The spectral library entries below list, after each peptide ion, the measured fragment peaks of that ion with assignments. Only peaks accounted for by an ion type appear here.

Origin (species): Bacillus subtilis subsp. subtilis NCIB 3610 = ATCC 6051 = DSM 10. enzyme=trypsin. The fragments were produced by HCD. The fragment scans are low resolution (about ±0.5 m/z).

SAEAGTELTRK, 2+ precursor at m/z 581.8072
270.08	77	b3-18
288.08	625	b3
359.16	157	b4
386.21	105	y3-18
402.85	133	y7^2
404.14	187	y3
438.40	453	y8^2
502.86	638	y9^2
517.29	313	y4
518.26	106	y4 isotope
538.41	219	y10^2
573.05	825	precursor-18^2
646.31	296	y5
747.33	353	y6
786.35	88	y7-18
804.34	999	y7
805.35	325	y7 isotope
860.23	74	b9
875.44	845	y8
876.50	176	y8 isotope
986.51	71	y9-18
1004.45	293	y9
1005.55	101	y9 isotope
1016.39	146	b10
1017.33	85	b10 isotope
Est. probability: 99%

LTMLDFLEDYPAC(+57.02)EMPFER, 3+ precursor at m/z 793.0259
215.16	148	b2
274.80	202	y4^2
328.08	240	b3-18
451.20	133	y3
459.18	179	b4
548.15	999	y4
549.19	282	y4 isotope
568.97	775	y9^2
574.16	120	b5
662.24	129	y5-17
679.22	310	y5
721.29	201	b6
808.30	354	y6
968.33	582	y7
969.40	394	y7 isotope
1039.42	354	y8
1040.29	268	y8 isotope
1078.57	204	b9
1136.48	487	y9
Est. probability: 99%

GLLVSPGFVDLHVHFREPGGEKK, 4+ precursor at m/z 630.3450
258.16	91	y2-17
275.21	128	y2
284.16	315	b3
512.27	75	y13^3
592.99	119	y10^2
642.45	70	y11^2
651.44	134	y17^3
684.06	999	y18^3
713.12	496	y19^3
767.52	143	y13^2
824.94	213	y14^2
874.43	134	y15^2
888.15	101	b16^2
948.13	120	y16^2
976.63	224	y17^2
1025.43	91	y18^2
1068.72	68	y19^2
Est. probability: 99%